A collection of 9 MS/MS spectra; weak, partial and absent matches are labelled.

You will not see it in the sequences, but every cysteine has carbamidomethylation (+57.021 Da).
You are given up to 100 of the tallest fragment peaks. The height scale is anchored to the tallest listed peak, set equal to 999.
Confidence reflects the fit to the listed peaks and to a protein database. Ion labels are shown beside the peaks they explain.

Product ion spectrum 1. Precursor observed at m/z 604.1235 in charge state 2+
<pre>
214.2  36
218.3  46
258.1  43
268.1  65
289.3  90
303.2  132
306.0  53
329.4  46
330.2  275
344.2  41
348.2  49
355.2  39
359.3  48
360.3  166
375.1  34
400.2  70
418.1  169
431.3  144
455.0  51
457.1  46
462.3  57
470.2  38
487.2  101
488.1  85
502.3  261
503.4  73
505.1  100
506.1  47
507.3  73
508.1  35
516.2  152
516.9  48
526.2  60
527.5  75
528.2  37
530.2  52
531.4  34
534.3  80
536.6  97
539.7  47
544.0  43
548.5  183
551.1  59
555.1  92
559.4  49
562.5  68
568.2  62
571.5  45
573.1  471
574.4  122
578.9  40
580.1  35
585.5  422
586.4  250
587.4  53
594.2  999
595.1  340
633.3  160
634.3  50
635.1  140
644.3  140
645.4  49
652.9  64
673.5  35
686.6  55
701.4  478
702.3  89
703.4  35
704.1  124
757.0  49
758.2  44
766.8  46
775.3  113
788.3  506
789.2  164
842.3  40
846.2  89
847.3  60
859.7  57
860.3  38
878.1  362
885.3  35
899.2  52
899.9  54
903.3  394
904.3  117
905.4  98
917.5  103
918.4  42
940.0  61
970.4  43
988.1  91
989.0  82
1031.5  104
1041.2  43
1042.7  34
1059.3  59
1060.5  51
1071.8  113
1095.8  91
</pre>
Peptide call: none found
Measured neutral mass: 1206.232 Da

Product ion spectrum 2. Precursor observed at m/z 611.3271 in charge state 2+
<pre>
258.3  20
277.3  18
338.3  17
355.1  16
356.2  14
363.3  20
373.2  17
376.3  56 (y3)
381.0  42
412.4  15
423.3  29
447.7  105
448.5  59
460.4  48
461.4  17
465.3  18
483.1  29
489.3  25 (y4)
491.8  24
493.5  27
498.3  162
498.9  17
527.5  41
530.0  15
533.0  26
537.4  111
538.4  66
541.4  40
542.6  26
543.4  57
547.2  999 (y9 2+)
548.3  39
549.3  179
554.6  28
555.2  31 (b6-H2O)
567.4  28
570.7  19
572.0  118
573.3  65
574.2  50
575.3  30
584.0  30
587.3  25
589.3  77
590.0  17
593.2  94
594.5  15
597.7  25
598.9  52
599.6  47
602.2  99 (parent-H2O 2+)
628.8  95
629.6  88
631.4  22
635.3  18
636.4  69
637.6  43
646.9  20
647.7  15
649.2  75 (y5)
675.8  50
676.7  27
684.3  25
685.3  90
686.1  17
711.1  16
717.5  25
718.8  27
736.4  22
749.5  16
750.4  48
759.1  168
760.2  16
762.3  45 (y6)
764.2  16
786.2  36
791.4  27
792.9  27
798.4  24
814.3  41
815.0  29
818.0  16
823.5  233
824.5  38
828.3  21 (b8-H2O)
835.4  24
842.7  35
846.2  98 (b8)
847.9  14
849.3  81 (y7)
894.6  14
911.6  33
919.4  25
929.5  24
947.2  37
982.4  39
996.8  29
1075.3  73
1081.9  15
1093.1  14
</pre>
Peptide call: GAPFSLCLTQK 0.99
Matched intensity: 29%
Measured neutral mass: 1220.640 Da
Order not shown by the fragments: G1-A2, P3-F4, T9-K11

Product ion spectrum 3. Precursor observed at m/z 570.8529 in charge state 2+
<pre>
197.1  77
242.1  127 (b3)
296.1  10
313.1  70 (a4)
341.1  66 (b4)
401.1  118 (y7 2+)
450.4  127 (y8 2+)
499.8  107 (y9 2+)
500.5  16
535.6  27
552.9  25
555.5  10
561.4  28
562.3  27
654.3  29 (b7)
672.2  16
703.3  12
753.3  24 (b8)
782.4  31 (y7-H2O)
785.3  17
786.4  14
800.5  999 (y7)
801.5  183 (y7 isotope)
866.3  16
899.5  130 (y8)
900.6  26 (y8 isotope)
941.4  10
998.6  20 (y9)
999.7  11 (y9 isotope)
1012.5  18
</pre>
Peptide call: AAVVPESVLKK 0.99
Matched intensity: 86%
Measured neutral mass: 1139.691 Da
Order not shown by the fragments: P5-S7, L9-K11

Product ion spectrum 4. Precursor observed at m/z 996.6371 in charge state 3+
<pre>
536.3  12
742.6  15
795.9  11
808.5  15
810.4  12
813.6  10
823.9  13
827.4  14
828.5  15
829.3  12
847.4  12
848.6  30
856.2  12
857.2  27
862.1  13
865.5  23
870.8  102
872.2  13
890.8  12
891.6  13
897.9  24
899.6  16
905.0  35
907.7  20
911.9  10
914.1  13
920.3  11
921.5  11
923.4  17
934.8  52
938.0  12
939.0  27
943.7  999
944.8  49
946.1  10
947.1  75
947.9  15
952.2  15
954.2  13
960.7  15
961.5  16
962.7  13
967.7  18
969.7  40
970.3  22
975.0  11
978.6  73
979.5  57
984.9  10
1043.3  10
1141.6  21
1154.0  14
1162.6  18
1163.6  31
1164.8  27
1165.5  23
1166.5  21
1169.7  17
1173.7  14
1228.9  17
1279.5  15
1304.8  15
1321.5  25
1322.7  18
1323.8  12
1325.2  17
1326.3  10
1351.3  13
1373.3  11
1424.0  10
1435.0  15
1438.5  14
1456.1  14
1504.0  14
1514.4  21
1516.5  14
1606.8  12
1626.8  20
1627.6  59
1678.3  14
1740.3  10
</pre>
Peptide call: unassigned
Measured neutral mass: 2986.889 Da

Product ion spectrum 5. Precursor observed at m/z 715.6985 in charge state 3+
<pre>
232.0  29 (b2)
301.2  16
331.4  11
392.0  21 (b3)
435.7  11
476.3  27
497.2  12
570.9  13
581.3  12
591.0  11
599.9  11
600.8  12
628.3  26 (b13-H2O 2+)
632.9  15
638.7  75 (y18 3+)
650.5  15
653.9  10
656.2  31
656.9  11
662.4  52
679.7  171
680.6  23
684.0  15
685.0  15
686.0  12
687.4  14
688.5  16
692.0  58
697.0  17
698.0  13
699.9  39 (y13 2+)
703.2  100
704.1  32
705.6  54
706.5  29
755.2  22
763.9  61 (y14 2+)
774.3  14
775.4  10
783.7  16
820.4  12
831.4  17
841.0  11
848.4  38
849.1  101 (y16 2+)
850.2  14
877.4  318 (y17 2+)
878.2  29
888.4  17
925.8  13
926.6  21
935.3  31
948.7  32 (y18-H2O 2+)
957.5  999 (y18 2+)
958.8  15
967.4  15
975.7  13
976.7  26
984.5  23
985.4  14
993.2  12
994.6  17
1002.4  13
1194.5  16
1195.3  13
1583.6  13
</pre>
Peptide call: ACCGGIQSLLAAANNTPDRR 0.90
Matched intensity: 57%
Measured neutral mass: 2144.074 Da
Order not shown by the fragments: A1-C2, G5-I6, S8-R20

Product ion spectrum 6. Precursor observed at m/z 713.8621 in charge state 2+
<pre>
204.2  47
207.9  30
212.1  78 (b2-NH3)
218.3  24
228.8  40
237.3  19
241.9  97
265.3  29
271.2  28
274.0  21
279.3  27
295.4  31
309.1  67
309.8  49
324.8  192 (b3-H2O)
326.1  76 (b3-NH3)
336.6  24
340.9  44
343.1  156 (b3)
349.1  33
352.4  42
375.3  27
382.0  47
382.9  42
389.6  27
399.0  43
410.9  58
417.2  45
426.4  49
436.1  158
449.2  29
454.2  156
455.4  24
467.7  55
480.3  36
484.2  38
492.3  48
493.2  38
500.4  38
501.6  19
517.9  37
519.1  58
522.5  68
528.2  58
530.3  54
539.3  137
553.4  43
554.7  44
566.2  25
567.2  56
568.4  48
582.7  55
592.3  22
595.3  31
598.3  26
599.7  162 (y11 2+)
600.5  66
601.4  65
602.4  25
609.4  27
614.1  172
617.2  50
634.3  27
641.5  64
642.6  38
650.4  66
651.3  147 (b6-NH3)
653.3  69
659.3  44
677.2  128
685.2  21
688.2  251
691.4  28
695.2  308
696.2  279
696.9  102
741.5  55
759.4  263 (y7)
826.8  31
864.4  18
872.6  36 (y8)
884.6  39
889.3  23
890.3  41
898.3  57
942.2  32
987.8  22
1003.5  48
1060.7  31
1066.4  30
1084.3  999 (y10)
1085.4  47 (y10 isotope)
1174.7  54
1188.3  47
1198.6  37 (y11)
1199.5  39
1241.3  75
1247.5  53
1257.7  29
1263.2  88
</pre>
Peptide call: NNNPDLPTTEIAK 0.80
Measured neutral mass: 1425.710 Da

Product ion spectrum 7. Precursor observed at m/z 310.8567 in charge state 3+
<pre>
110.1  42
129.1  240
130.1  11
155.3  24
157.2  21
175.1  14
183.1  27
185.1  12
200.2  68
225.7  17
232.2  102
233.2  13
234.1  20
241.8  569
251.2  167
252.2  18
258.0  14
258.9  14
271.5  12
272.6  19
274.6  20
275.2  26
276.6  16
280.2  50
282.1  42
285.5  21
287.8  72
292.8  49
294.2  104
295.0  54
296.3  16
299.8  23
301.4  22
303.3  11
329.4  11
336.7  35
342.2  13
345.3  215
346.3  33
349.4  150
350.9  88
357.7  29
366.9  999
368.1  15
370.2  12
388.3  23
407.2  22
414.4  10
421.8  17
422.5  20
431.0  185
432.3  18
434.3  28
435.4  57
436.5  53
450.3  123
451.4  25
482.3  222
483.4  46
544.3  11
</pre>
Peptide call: no peptide assigned
Measured neutral mass: 929.548 Da

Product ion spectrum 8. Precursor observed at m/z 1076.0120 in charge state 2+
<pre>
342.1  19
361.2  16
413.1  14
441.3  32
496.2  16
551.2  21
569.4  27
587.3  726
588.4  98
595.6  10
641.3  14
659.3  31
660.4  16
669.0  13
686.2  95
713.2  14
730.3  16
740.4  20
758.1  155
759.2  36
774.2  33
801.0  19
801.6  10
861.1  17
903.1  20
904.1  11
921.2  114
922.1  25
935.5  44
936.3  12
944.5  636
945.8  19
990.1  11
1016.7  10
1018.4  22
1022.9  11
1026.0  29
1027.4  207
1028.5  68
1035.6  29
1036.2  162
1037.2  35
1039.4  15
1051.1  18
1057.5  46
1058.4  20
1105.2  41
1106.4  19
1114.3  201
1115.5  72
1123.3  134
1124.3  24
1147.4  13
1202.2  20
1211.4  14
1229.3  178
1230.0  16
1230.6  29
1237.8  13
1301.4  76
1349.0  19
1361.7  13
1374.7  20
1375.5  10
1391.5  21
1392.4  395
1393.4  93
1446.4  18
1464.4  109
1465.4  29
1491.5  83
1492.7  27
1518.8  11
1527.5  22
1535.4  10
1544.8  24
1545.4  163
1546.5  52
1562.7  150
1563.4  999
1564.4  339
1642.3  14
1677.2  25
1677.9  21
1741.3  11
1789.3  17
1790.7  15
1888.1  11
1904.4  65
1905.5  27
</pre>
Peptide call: unassigned
Measured neutral mass: 2150.009 Da

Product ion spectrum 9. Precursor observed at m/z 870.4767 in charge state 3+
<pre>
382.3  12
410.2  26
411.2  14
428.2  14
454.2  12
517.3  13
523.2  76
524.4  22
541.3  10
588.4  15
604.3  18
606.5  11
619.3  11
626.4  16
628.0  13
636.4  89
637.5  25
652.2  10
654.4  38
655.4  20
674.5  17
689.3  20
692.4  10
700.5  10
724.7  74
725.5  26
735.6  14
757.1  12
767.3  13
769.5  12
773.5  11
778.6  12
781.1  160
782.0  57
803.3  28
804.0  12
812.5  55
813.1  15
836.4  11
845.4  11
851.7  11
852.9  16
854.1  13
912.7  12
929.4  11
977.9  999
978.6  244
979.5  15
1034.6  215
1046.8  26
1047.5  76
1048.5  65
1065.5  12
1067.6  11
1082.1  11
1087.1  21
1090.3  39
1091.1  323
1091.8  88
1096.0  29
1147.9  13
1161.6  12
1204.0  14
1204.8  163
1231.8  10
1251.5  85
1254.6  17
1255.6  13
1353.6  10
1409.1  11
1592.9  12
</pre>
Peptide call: no confident match
Measured neutral mass: 2608.408 Da

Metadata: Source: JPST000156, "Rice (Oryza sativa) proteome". Biological source: Oryza sativa. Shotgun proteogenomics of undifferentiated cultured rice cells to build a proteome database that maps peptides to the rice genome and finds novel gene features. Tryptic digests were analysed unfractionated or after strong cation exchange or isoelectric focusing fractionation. Enzyme used for proteolysis: trypsin. Instrument = LTQ Orbitrap. MS2 resolution: low (0.5 m/z tolerance).